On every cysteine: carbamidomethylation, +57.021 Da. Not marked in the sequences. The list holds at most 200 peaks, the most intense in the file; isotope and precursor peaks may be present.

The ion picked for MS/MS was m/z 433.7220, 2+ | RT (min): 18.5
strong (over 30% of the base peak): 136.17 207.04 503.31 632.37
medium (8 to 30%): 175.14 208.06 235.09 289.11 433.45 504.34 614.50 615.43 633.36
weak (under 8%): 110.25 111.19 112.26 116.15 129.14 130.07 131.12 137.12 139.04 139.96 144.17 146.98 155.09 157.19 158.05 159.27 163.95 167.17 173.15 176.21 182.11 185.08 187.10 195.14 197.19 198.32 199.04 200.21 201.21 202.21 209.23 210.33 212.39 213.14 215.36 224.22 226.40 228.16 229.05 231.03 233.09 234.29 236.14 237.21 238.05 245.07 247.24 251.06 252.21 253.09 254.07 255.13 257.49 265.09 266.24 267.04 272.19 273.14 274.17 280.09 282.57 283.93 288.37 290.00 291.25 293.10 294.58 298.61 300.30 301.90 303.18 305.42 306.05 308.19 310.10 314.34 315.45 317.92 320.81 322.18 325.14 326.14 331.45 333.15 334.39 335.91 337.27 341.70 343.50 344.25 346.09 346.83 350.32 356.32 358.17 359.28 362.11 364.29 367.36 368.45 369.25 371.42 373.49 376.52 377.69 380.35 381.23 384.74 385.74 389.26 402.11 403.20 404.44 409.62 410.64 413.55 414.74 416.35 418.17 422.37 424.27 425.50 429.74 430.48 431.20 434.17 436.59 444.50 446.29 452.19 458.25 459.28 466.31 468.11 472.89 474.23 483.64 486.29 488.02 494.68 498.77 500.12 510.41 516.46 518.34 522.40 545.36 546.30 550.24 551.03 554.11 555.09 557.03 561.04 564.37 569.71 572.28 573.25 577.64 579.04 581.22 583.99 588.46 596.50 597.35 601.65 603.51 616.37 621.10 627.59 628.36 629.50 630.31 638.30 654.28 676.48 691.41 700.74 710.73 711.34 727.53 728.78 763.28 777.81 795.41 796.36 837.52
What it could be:
1) AYETLNR [99%]
Molecular formula: C37H59N11O13 | Calculated mass: 865.4294 Da | Precursor mass error: +0.1 ppm | Share of listed intensity explained: 48% | Bond coverage: 5 of 6 | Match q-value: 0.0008
Ions assigned: {"136.17": "Imm-Y", "158.05": "y1-NH3", "175.14": "y1", "207.04": "a2", "235.09": "b2", "289.11": "y2", "486.29": "y4-NH3", "503.31": "y4", "504.34": "y4 13C", "632.37": "y5", "633.36": "y5 13C", "795.41": "y6", "796.36": "y6 13C"}

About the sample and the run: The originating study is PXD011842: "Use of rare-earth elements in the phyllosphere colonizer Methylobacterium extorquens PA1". The sample derives from Methylorubrum extorquens PA1. Sample details: strain: PA1; material: bacterial cells. Peptides were generated by digestion with trypsin. These are HCD spectra acquired on Orbitrap Fusion. Low-resolution MS/MS; allow 0.5 m/z on fragment masses.